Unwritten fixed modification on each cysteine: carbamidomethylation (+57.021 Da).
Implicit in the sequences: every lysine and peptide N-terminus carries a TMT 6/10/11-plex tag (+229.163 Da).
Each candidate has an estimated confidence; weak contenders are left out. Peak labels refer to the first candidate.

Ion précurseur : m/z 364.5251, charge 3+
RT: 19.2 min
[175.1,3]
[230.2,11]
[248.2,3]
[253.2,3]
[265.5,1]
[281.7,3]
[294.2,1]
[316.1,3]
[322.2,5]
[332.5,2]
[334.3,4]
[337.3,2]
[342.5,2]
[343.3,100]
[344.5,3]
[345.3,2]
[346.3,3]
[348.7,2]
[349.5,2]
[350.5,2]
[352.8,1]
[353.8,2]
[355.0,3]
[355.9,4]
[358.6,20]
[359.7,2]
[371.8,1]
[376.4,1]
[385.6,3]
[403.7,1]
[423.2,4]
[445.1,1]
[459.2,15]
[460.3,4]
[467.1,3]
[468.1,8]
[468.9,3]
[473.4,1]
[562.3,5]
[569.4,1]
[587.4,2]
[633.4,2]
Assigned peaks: [(175.1, "y1"), (322.2, "y2"), (459.2, "y3"), (230.2, "y3²⁺"), (562.3, "b4"), (281.7, "b4²⁺"), (633.4, "b5"), (358.6, "precursor-H2O³⁺"), (460.3, "y3 isotope")]
Top hit: AGM[+15.9949]GAHFR
Chance of being right: 99%
Monoisotopic mass: 1090.5545 Da
Intensity explained: 28%
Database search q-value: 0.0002
Source protein: rRNA methyltransferase 3, mitochondrial (MRM3, Q9HC36)
Location: 255-262
Protein's organism: Homo sapiens
Neutral mass: 1090.553 Da

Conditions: Taxon: Homo sapiens. The digesting enzyme was trypsin. Data were collected with CID fragmentation on Orbitrap Fusion Lumos. The fragment scans are low resolution (about ±0.5 m/z).